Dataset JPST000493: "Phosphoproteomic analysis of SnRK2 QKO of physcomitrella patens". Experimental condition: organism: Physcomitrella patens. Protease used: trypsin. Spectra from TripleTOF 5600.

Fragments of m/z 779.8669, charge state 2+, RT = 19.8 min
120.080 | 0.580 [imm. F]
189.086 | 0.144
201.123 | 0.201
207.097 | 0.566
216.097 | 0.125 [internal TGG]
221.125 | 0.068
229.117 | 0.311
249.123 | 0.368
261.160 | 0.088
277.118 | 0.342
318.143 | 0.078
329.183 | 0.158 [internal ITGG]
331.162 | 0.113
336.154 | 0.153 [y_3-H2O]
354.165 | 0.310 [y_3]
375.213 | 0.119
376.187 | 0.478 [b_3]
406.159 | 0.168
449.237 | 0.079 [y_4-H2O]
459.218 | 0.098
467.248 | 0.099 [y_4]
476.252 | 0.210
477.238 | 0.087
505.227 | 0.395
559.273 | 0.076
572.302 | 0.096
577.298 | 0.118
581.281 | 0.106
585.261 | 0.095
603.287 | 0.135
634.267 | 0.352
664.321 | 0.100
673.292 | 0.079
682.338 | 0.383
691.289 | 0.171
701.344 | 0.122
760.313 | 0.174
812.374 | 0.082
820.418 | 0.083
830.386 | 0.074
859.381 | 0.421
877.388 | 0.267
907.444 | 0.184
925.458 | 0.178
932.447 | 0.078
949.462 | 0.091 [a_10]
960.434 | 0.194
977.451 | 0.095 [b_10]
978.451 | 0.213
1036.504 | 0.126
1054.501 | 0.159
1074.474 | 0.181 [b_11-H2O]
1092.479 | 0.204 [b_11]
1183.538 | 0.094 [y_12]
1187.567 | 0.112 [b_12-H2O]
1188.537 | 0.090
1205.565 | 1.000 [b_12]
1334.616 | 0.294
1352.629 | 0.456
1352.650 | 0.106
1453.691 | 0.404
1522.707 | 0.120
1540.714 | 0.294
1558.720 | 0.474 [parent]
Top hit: FVEGDTITGGDLYAT
Confidence: more likely than not, 80%
Runners-up: something unlisted [less likely, 20%]